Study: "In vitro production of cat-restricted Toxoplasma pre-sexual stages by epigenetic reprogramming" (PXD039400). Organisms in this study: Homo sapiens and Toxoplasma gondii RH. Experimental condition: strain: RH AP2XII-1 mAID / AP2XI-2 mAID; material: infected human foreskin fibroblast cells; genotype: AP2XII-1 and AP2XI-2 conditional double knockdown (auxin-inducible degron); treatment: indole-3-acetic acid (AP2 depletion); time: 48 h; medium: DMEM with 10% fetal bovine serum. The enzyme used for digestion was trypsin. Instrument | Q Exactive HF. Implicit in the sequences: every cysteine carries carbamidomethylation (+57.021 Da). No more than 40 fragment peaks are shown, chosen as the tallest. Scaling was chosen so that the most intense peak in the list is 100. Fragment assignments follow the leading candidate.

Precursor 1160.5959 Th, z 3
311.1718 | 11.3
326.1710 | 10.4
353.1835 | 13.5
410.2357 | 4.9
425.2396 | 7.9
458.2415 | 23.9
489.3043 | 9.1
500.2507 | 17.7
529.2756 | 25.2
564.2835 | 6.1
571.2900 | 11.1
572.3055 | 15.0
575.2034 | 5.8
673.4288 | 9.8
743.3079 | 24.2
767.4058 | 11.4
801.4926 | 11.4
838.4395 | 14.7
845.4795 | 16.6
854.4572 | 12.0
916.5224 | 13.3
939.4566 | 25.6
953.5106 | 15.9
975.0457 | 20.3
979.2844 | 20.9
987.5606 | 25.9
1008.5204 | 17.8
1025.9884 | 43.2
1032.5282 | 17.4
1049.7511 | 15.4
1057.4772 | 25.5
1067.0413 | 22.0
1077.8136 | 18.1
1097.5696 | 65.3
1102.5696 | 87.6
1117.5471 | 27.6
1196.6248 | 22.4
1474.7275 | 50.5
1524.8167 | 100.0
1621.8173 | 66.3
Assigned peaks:
- b3, 311.1718
- int. PID, 326.1710
- int. PIDV, 425.2396
- b4, 458.2415
- y5, 489.3043
- b5, 529.2756
- y7, 673.4288
- y8, 801.4926
- b8, 854.4572
- b9, 953.5106
- b11-NH3, 1196.6248
- y15, 1524.8167
- y16-H2O, 1621.8173
Candidates, best first: {"(+26)-QGVFAPIDVFIPAGPTGM(ox)DPGSTSFFQALGIATK": "low"}